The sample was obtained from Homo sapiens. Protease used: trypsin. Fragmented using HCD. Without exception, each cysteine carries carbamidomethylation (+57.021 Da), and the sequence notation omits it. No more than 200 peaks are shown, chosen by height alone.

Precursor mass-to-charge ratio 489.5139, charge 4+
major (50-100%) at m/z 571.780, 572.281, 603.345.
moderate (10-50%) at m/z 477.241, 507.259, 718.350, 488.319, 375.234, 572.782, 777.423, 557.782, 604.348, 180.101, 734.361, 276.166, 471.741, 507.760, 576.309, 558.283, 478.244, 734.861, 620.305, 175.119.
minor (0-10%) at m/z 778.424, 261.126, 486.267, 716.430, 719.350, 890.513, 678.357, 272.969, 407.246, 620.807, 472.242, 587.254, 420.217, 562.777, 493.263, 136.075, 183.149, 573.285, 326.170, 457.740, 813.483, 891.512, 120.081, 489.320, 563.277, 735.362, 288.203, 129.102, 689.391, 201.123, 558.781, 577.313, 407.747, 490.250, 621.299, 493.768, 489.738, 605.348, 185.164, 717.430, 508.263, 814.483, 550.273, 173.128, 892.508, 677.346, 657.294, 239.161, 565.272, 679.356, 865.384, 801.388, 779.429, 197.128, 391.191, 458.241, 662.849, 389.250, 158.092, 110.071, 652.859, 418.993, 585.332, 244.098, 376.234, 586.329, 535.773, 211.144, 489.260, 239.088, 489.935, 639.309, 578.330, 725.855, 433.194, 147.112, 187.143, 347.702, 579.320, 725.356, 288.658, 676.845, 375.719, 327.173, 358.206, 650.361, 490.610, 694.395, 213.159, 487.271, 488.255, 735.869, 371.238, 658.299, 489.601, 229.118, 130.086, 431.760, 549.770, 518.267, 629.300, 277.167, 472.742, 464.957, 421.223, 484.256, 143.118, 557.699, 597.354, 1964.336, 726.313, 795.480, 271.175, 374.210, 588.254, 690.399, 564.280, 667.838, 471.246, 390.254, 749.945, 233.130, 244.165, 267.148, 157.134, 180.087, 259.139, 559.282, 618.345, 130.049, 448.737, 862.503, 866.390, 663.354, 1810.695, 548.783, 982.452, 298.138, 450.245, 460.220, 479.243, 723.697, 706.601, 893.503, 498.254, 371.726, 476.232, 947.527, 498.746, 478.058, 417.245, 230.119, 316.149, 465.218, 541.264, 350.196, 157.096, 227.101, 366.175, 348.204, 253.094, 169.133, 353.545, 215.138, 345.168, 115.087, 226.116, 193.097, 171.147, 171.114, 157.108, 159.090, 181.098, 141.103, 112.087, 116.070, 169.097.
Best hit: TLRN[Deamidated]GRGGEAEPLDLSLR, 0.99
Modified residues: deamidation on N4 | Chemical formula: C81H139N27O29 | Calculated mass: 1954.0232 Da | Error: +1.7 ppm | Intensity explained: 53% | Cleavages seen: 13 of 17 | Protein match: Zinc finger protein 219 (ZNF219, Q9P2Y4) | Position in protein: 615-632 | Observed mass: 1954.026 Da | Order not shown by the fragments: T1-L2, G5-R6, G7-E9
Matched peaks:
ion	m/z
Imm-R-NH3	112.087
y1-H2O	157.108
y1-NH3	158.092
internal-LS-CO	173.128
y1	175.119
internal-PL-CO	183.149
a2	187.143
b2-H2O	197.128
internal-LS	201.123
internal-PL	211.144
b2	215.138
internal-EP	227.101
internal-LD	229.118
y2-NH3	271.175
y2	288.203
internal-AEP	298.138
internal-DLS	316.149
internal-PLD	326.170
internal-PLD iso1	327.173
b6++	350.196
y3-NH3	358.206
b3	371.238
y3	375.234
y3 iso1	376.234
y7++	407.246
y7++ iso1	407.747
b9++	471.741
b9++ iso1	472.242
b9++ iso2	472.742
b4	486.267
b4 iso1	487.271
b10-H2O++	498.254
b10-NH3++	498.746
b10++	507.259
b10++ iso1	507.760
b10++ iso2	508.263
b11-H2O++	562.777
b11-H2O++ iso1	563.277
b11++	571.780
b11++ iso1	572.281
b11++ iso2	572.782
b11++ iso3	573.285
y5-H2O	585.332
y5	603.345
y5 iso1	604.348
y5 iso2	605.348
b12++	620.305
b12++ iso1	620.807
b13-H2O++	667.838
b13++	676.845
y6	716.430
y6 iso1	717.430
b14-H2O++	725.356
b14-NH3++	725.855
b14++	734.361
b14++ iso1	734.861
b14++ iso2	735.362
b14++ iso3	735.869
y7	813.483
y7 iso1	814.483